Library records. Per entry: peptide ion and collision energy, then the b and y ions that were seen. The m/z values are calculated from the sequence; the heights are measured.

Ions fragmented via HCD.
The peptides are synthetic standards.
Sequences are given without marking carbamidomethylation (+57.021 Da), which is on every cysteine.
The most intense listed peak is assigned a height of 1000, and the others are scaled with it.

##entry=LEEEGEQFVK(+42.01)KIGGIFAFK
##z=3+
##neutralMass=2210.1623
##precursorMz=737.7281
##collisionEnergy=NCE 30
MZ        rel_int   assignment
985.025   1000      y17++
243.134   530       b2
855.983   370       y15++
920.504   340       y16++
739.414   310       y7
1049.546  240       y18++
147.113   120       y1
294.181   120       y2
1150.698  110       y10
980.593   100       y9
512.287   90        y4
372.177   80        b3
575.853   80        y10++
698.921   80        y12++
852.498   70        y8
END

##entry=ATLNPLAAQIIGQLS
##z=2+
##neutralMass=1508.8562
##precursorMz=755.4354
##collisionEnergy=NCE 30
MZ        rel_int   assignment
219.134   1000      y2
993.573   1000      b10
880.489   950       b9
400.219   680       b4
681.393   500       b7
752.430   320       b8
610.356   300       b6
517.298   290       y5
173.092   240       b2
404.214   180       y4
1106.657  160       b11
347.193   130       y3
1110.652  120       y11
630.382   110       y6
758.441   110       y7
1291.737  90        b13
106.050   70        y1
1163.678  70        b12
286.176   60        b3
829.478   60        y8
END

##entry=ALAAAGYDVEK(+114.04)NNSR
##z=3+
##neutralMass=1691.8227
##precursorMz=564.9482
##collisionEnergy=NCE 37
MZ        rel_int   assignment
861.417   1000      y6
185.128   880       b2
1075.513  790       y8
732.375   630       y5
960.486   620       y7
490.237   460       y4
256.166   320       b3
1295.597  280       y10
175.119   220       y1
376.194   190       y3
1238.576  160       y9
262.151   110       y2
1366.635  70        y11
327.203   50        b4
619.792   50        y9++
END

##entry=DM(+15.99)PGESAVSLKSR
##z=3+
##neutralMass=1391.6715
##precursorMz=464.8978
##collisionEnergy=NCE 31
MZ        rel_int   assignment
565.812   1000      y11++
590.362   350       y5
847.500   200       y8
1033.564  190       y10
689.430   180       y6
263.070   170       b2
517.285   170       y10++
175.119   120       y1
760.468   120       y7
390.246   90        y3
976.542   90        y9
503.330   70        y4
262.151   60        y2
424.253   50        y8++
488.775   50        y9++
295.685   20        y5++
345.219   10        y6++
END

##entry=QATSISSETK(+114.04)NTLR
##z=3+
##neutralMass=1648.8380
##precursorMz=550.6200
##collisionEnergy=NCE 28
MZ        rel_int   assignment
575.297   1000      y9++
503.294   620       y4
423.743   380       y6++
846.479   360       y6
631.839   320       y10++
675.355   280       y11++
531.781   270       y8++
745.432   260       y5
1149.586  230       y9
725.878   220       y12++
175.119   190       y1
389.251   180       y3
975.522   140       y7
1062.554  140       y8
373.219   130       y5++
200.103   120       b2
288.203   100       y2
488.265   100       y7++
761.397   60        y13++
631.305   50        b11++
501.267   30        b5
1262.670  30        y10
END

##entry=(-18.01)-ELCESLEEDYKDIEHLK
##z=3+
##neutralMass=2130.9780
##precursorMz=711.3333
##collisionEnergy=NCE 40
MZ        rel_int   assignment
385.154   1000      b3
397.256   580       y3
225.123   530       b2
260.197   510       y2
754.409   400       y6
147.113   370       y1
639.382   250       y5
526.298   220       y4
882.504   210       y7
1045.568  170       y8
523.287   130       y8++
1160.595  130       y9
709.844   100       y11++
1418.680  100       y11
1289.637  90        y10
809.902   80        y13++
441.756   70        y7++
645.322   70        y10++
766.386   60        y12++
601.229   40        b5
514.197   30        b4
874.423   30        y14++
1531.764  10        y12
END

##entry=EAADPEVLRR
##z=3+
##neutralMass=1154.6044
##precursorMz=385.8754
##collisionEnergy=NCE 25
MZ        rel_int   assignment
385.238   1000      y6++
478.270   240       y8++
442.751   150       y7++
513.788   30        y9++
175.119   20        y1
272.190   20        y4++
336.711   10        y5++
END

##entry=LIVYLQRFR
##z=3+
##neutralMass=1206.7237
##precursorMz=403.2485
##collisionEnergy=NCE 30
MZ        rel_int   assignment
491.285   1000      y7++
547.827   310       y8++
441.751   170       y6++
175.119   60        y1
227.175   50        b2
360.219   30        y5++
322.187   20        y2
606.347   20        y4
719.431   20        y5
882.494   20        y6
END

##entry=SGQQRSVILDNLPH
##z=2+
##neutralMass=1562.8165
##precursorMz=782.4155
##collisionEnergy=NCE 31
MZ        rel_int   assignment
253.130   1000      y2
1311.702  510       b12
156.077   260       y1
1084.575  210       b10
1198.617  210       b11
856.464   90        b8
480.257   60        y4
599.812   60        b11++
969.548   60        b9
656.354   50        b12++
542.791   40        b10++
743.379   40        b7
595.283   30        y5
366.214   20        y3
428.735   20        b8++
485.277   20        b9++
557.279   20        b5
708.367   20        y6
END

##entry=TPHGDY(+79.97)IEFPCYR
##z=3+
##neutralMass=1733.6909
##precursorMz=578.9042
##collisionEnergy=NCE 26
MZ        rel_int   assignment
595.266   1000      y4
298.136   560       y4++
993.371   420       b8
742.334   260       y5
371.671   250       y5++
751.245   210       b6
864.329   160       b7
497.189   130       b8++
1140.440  110       b9
498.213   100       y3
871.377   100       y6
175.119   50        y1
338.182   20        y2
432.668   20        b7++
376.126   10        b6++
END

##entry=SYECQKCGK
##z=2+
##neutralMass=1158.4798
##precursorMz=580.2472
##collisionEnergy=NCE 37
MZ        rel_int   assignment
147.113   1000      y1
251.103   790       b2
364.165   610       y3
780.349   530       y6
909.392   470       y7
492.260   400       y4
204.134   320       y2
390.678   230       y6++
455.199   180       y7++
END